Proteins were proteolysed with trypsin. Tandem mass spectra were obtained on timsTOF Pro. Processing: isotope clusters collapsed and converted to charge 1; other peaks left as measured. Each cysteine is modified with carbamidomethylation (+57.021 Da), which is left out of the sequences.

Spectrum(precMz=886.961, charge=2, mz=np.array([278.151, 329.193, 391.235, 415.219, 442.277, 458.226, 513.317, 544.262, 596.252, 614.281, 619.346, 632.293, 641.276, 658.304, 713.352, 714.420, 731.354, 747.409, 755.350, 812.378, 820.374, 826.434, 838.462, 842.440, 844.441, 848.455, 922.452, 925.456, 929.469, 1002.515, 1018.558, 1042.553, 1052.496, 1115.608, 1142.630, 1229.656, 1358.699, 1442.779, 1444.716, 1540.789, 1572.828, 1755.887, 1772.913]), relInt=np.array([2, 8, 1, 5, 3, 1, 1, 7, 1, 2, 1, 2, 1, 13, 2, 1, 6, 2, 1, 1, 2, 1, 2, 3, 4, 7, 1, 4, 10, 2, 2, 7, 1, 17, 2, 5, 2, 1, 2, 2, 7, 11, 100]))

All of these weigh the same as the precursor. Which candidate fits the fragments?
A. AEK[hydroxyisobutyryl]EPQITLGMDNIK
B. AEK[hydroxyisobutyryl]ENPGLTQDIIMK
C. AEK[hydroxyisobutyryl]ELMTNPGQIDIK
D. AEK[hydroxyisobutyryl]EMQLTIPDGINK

Candidate B. Per candidate, the matched b and y ions number 5 for A, 16 for B, 5 for C and 5 for D.

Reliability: 0.90
Fragment assignments: y2 = 278.15 | y3 = 391.24 | b3 = 415.22 | int K[hydroxyisobutyryl]EN = 458.23 | b4 = 544.26 | y5 = 619.35 | b5-NH3 = 641.28 | b5 = 658.30 | y6 = 747.41 | b6 = 755.35 | b7 = 812.38 | y14-H2O++ = 842.44 | y7 = 848.46 | b8 = 925.46 | y9 = 1018.56 | y10 = 1115.61 | y11 = 1229.66 | y12 = 1358.70 | y13 = 1572.83 | p = 1772.91